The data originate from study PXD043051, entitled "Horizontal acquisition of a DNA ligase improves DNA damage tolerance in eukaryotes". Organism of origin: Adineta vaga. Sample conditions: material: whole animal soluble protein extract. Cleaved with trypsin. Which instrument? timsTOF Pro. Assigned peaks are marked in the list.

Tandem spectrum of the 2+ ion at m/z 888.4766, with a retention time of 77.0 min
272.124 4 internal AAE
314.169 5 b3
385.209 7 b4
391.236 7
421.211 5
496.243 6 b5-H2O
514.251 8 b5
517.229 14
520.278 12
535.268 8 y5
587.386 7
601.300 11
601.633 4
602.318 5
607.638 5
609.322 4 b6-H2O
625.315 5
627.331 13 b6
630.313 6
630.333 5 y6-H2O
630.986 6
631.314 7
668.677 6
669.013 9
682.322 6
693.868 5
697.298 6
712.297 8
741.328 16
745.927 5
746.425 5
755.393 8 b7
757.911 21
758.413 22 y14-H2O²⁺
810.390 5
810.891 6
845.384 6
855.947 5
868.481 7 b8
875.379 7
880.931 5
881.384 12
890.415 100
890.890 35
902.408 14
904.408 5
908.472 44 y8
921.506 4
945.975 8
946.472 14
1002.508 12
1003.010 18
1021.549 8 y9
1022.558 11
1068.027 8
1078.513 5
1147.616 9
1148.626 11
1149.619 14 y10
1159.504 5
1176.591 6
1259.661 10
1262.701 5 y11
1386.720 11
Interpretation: ELAAELQIPYIETSAK
Confidence in the match: 90%
Not ruled out: n/a
PTMs: none; Chemical formula: C80H130N18O27; Precursor mass error: +1.9 ppm; Order taken from the database: E1-A3, P9-I11, E12-K16